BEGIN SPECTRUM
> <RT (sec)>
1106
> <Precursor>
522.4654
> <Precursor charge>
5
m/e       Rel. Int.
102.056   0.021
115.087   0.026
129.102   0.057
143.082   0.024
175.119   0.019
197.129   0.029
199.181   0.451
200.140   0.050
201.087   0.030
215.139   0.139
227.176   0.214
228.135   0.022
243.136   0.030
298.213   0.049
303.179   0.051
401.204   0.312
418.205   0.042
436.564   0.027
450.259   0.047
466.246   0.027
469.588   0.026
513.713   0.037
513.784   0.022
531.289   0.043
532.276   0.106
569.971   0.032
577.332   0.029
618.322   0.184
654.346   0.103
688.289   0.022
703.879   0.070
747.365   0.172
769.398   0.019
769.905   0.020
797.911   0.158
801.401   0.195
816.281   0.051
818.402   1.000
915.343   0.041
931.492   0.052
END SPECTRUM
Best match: AASNQSEVNIGMVGHVDHGKTSLTR
Estimated probability: 0.90
Modifications: none; Elemental formula: C107H178N36O38S; Calculated mass: 2607.2823 Da; Precursor error: +3.2 ppm; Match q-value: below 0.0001
Peaks accounted for: 797.911: y(15) 2+, 532.276: y(15) 3+, 654.346: y(12) 2+, 703.879: y(13) 2+, 450.259: y(8) 2+, 569.971: y(16) 3+, 577.332: y(5), 436.564: y(12) 3+, 115.087: a(2), 469.588: y(13) 3+, 143.082: b(2), 688.289: b(7), 102.056: imm E, 769.905: y(14) 2+ M+1, 769.398: y(14) 2+, 175.119: y(1)
Probable second peptide in the scan: LIAESIDGAR (2+), giving 227.176: b(2), 298.213: b(3), 303.179: y(3), 418.205: y(4), 531.289: y(5), 618.322: y(6), 747.365: y(7), 818.402: y(8), 931.492: y(9)

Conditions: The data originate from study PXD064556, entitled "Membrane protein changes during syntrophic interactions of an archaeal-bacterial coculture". Species listed for the study: Nitratidesulfovibrio vulgaris str. Hildenborough and Methanococcus maripaludis S2. The study examines how membrane proteins change when the methanogenic archaeon Methanococcus maripaludis grows in syntrophic coculture with the bacterium Desulfovibrio vulgaris. Monocultures of each partner and cocultures were grown anaerobically in CCMA medium to stationary phase, in 5 biological replicates each, and analysed by label-free proteomics. The sample: treatment: monoculture; material: whole cells; medium: CCMA medium, anaerobic, 37 °C; time: stationary phase. Proteolysis was carried out with trypsin. Fragmentation was carried out by HCD, with Orbitrap Exploris 480 as the instrument.